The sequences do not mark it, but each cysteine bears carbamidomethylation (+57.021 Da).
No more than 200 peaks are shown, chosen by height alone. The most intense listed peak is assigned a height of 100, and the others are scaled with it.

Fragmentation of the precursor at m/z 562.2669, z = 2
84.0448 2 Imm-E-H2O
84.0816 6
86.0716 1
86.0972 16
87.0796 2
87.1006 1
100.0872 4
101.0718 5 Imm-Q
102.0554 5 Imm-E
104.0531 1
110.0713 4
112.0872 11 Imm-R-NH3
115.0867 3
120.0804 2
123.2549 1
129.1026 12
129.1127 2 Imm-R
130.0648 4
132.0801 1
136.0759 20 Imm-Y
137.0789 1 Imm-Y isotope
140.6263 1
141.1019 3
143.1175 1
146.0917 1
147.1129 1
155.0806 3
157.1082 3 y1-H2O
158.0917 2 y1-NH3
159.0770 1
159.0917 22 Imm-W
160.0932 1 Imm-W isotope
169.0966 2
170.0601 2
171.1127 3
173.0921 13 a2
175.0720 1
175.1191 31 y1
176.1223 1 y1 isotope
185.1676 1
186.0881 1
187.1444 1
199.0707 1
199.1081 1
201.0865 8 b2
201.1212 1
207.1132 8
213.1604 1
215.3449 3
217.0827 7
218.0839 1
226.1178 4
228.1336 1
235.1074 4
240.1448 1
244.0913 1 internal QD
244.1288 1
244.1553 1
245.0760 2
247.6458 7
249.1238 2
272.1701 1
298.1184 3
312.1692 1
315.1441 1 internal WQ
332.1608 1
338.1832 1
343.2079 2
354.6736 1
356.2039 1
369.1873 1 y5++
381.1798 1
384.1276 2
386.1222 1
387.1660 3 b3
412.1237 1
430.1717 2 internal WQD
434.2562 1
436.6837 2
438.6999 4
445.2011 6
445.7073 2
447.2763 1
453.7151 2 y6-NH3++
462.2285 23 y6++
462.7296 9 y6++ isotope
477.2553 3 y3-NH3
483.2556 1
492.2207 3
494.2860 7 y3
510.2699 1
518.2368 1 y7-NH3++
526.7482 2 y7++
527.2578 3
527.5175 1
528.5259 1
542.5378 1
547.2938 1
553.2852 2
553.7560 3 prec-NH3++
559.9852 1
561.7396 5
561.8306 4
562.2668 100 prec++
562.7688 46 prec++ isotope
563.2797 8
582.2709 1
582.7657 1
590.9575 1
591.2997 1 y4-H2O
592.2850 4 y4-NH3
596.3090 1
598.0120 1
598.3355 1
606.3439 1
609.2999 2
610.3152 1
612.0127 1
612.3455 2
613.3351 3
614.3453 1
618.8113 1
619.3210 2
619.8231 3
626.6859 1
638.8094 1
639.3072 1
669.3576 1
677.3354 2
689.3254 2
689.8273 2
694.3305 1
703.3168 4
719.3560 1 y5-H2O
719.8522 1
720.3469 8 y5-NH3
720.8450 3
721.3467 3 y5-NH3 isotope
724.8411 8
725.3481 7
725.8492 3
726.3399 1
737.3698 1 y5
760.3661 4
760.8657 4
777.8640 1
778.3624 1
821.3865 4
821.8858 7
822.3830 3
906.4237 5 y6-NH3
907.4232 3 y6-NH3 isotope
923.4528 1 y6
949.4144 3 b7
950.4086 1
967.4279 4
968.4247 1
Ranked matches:
* AEWQDYRR - 99%
Molecular formula: C49H70N16O15
Precursor error: -1.3 ppm
Matched intensity: 56%
Cleavages seen: 5 of 7
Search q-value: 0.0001
Stretches of unproven order: Q4-D5, Y6-R7

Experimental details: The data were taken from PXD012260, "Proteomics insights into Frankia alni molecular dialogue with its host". The biological material was derived from Frankia alni ACN14a. Sample details: strain: ACN14a. The digest was prepared with trypsin. The mass spectrometer used for acquisition was Q Exactive.